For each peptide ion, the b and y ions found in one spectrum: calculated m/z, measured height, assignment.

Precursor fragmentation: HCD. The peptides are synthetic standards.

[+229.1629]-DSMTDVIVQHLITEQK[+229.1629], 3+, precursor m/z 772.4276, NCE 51
345.197(0.10) (b1)
376.276(0.11) (y1)
432.229(0.11) (b2)
504.334(0.06) (y2)
563.270(0.10) (b3)
633.377(0.02) (y3)
664.317(0.06) (b4)
734.425(0.05) (y4)
779.344(1.00) (b5)
847.509(0.02) (y5)
878.413(0.29) (b6)
991.497(0.10) (b7)
1090.565(0.02) (b8)

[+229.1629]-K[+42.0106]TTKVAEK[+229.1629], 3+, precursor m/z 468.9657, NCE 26
338.216(0.06) (y4²⁺)
365.737(0.75) (b4²⁺)
376.276(0.56) (y1)
415.271(0.57) (b5²⁺)
450.789(0.24) (b6²⁺)
505.318(0.88) (y2)
515.311(0.04) (b7²⁺)
576.355(1.00) (y3)
675.424(0.43) (y4)

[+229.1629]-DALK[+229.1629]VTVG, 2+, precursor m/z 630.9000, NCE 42
175.108(0.03) (y2)
345.197(0.93) (b1)
416.234(0.86) (b2)
443.792(1.00) (b4²⁺)
493.326(0.64) (b5²⁺)
529.318(0.76) (b3)
543.850(0.73) (b6²⁺)
593.384(0.09) (b7²⁺)
732.482(0.39) (y5)
845.566(0.10) (y6)
886.576(0.10) (b4)
916.603(0.19) (y7)
985.645(0.03) (b5)

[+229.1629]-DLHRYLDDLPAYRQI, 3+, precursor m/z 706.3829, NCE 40
132.102(0.05) (y1)
260.160(0.04) (y2)
298.174(0.04) (b3²⁺)
345.197(0.33) (b1)
376.224(0.17) (b4²⁺)
457.756(0.05) (b5²⁺)
458.281(0.19) (b2)
488.267(0.06) (y8²⁺)
514.298(0.08) (b6²⁺)
571.811(0.45) (b7²⁺)
579.325(0.03) (y4)
595.340(0.13) (b3)
629.325(1.00) (b8²⁺)
650.362(0.09) (y5)
685.867(0.25) (b9²⁺)
734.393(0.21) (b10²⁺)
747.415(0.54) (y6)
769.912(0.21) (b11²⁺)
830.434(0.09) (y13²⁺)
860.499(0.44) (y7)
886.976(0.09) (y14²⁺)
975.526(0.10) (y8)
1090.553(0.06) (y9)
1203.637(0.03) (y10)
1257.642(0.03) (b8)

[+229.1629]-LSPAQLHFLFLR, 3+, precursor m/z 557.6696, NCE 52
175.119(0.39) (y1)
288.203(0.06) (y2)
343.254(0.50) (b1)
430.286(1.00) (b2)
435.271(0.07) (y3)
527.339(0.05) (b3)
548.355(0.12) (y4)
598.376(0.35) (b4)
695.424(0.17) (y5)
726.435(0.23) (b5)
832.483(0.06) (y6)
839.519(0.05) (b6)

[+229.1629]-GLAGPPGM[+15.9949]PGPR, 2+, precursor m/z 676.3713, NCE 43
175.119(0.22) (y1)
272.172(0.16) (y2)
287.192(1.00) (b1)
329.193(0.05) (y3)
400.276(0.77) (b2)
426.246(0.64) (y4)
471.313(0.54) (b3)
528.334(0.79) (b4)
625.387(0.09) (b5)
779.461(0.30) (b7)
926.497(0.02) (b8)

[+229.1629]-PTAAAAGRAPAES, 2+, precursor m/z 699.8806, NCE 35
235.092(0.05) (y2)
306.130(0.03) (y3)
327.223(0.03) (b1)
403.182(0.41) (y4)
428.271(0.27) (b2)
463.274(0.78) (b8²⁺)
474.219(0.12) (y5)
498.793(0.32) (b9²⁺)
499.308(0.41) (b3)
547.319(0.04) (b10²⁺)
570.345(0.28) (b4)
582.838(0.12) (b11²⁺)
630.321(0.03) (y6)
641.382(0.30) (b5)
647.359(1.00) (b12²⁺)
687.342(0.11) (y7)
712.419(0.21) (b6)
758.379(0.12) (y8)
769.441(0.07) (b7)
829.416(0.15) (y9)
900.453(0.20) (y10)
925.542(0.03) (b8)
971.490(0.13) (y11)
996.579(0.01) (b9)
1072.538(0.10) (y12)

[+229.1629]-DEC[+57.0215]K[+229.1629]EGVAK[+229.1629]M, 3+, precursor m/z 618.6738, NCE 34
150.058(0.14) (y1)
345.197(1.00) (b1)
474.240(0.28) (b2)
496.268(0.10) (b4²⁺)
507.316(0.21) (y2)
560.789(0.26) (b5²⁺)
578.353(0.30) (y3)
610.875(0.07) (y7²⁺)
638.834(0.26) (b7²⁺)
674.353(0.19) (b8²⁺)
690.891(0.23) (y8²⁺)
734.443(0.37) (y5)
755.412(0.22) (y9²⁺)
863.486(0.13) (y6)

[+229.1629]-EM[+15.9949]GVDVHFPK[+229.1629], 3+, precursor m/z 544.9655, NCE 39
237.168(0.06) (y2²⁺)
310.702(0.01) (y3²⁺)
359.213(0.04) (b1)
376.276(0.26) (y1)
379.232(0.05) (y4²⁺)
428.766(0.02) (y5²⁺)
473.328(1.00) (y2)
506.248(0.01) (b2)
507.250(0.06) (b7²⁺)
563.270(0.02) (b3)
620.397(0.15) (y3)
662.338(0.02) (b4)
757.456(0.01) (y4)
777.365(0.20) (b5)
876.433(0.14) (b6)

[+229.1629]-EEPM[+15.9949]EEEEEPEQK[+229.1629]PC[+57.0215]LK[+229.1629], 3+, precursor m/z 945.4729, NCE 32
359.213(0.20) (b1)
373.725(0.04) (y4²⁺)
376.276(0.16) (y1)
488.255(0.58) (b2)
489.360(0.05) (y2)
552.354(0.14) (y5²⁺)
585.308(0.01) (b3)
616.383(0.26) (y6²⁺)
649.390(0.03) (y3)
729.431(1.00) (y8²⁺)
732.344(0.03) (b4)
746.443(0.71) (y4)
793.952(0.20) (y9²⁺)
858.474(0.13) (y10²⁺)
861.386(0.04) (b5)
922.995(0.10) (y11²⁺)
987.516(0.06) (y12²⁺)
990.429(0.05) (b6)
1044.988(0.20) (b13²⁺)
1052.038(0.04) (y13²⁺)
1093.514(0.02) (b14²⁺)
1103.701(0.06) (y5)
1119.471(0.03) (b7)
1174.082(0.12) (y15²⁺)
1230.072(0.04) (b16²⁺)
1231.760(0.02) (y6)
1248.514(0.04) (b8)
1377.557(0.07) (b9)
1457.855(0.06) (y8)